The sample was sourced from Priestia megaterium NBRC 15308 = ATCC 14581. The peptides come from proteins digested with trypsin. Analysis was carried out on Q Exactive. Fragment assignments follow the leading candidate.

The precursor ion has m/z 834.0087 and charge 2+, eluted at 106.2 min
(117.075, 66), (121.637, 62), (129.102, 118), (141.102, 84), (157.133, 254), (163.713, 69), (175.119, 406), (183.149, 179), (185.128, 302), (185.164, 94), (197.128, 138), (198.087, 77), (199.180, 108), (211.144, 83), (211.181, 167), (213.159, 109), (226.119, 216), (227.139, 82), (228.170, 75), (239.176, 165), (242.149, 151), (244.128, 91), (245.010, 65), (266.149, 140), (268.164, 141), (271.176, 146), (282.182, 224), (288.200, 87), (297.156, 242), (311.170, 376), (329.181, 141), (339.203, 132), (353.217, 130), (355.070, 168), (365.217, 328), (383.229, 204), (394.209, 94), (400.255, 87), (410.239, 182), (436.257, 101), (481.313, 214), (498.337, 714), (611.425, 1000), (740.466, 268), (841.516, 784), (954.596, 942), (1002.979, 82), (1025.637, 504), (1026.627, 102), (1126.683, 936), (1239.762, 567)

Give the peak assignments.
175.119: y1, 288.200: y2, 498.337: y4, 611.425: y5, 740.466: y6, 841.516: y7, 954.596: y8, 1025.637: y9, 1126.683: y10, 1239.762: y11, 185.128: b2, 242.149: b3, 329.181: b4, 271.176: y2-NH3, 481.313: y4-NH3, 311.170: b4-H2O, 410.239: b5-H2O, 157.133: a2, 183.149: LP-CO internal, 185.164: VL-CO internal, 211.144: LP internal, 213.159: VL internal, 226.119: GSV-H2O internal, 244.128: GSV internal

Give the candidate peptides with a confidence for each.
LAGSVLTALTELPILR - confident

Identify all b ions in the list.
b2, b3 and b4.

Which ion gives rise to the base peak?
m/z 611.425 is labelled y5, which refers to the last 5 residues (LPILR), charge 1+.

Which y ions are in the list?
y1, y2, y4, y5, y6, y7, y8, y9, y10 and y11.